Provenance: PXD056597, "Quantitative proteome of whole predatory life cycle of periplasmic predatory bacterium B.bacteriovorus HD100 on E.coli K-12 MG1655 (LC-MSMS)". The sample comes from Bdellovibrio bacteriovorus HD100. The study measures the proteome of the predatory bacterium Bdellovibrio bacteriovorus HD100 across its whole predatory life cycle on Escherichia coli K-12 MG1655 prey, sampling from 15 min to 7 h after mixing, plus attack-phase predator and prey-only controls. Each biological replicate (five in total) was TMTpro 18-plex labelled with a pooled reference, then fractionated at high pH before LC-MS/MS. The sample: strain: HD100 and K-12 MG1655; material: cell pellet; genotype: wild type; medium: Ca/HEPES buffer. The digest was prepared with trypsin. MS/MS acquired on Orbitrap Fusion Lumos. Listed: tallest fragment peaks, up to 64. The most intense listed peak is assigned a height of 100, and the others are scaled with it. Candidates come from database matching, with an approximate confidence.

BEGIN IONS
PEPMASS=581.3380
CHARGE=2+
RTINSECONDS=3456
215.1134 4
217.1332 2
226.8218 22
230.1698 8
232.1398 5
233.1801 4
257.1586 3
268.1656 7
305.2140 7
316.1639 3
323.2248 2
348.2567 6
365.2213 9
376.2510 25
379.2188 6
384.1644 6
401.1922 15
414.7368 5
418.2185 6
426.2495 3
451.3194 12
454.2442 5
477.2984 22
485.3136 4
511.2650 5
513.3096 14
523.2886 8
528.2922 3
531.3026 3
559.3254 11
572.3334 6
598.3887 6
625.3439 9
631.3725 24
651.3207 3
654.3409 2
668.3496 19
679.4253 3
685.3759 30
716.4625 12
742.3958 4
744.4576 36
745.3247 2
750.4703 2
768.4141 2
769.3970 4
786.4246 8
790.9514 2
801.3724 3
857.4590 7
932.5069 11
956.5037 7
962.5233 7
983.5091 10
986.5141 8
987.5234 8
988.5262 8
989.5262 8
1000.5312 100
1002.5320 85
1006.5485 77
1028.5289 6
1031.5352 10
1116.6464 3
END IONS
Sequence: [+304.2071]-ATPGLWGR - secure, 99%
Elemental formula: C47[13C]7H85N13[15N]2O13 | Error: -1.1 ppm | Intensity explained: 33% | Bonds covered: 5 of 7 | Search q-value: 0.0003 | Protein match: Uncharacterized protein (Bd2436, Q6MKF8) | Protein's organism: Bdellovibrio bacteriovorus
Peak labels: 215.1134: y2-NH3, 232.1398: y2, 268.1656: int(PGL), 305.2140: cleaved tag, 348.2567: a1, 376.2510: b1, 401.1922: y3-NH3, 418.2185: y3, 454.2442: int(PGLW), 477.2984: b2, 511.2650: int(PGLWG), 531.3026: y4, 572.3334: precursor-H2O++, 631.3725: b4, 668.3496: y6-NH3, 685.3759: y6, 716.4625: a5, 744.4576: b5, 768.4141: y7-H2O, 769.3970: y7-NH3, 786.4246: y7